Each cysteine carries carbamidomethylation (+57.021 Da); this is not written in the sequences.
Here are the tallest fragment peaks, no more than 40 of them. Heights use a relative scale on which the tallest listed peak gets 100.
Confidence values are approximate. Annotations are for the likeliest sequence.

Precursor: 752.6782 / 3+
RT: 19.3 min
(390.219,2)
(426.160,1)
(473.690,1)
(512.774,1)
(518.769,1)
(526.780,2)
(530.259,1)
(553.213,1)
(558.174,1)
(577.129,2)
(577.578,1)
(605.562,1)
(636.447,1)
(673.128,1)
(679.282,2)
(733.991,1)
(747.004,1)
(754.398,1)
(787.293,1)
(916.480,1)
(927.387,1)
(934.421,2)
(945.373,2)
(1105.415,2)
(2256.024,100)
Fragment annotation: 526.78 -> b10 2+; 553.21 -> y9 2+; 679.28 -> y6; 747.00 -> precursor-NH3 3+; 927.39 -> y8-H2O; 945.37 -> y8; 1105.42 -> y9; 2256.02 -> precursor
Potential peptides: {"RTGVLEGTTHVCEHCEGTGR": 0.60}

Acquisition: Sample source (organism): Caulobacter vibrioides NA1000. Conditions of this sample: strain: NA1000; material: whole cells. Protein cleavage by trypsin. Measurements were performed with timsTOF Pro as the instrument.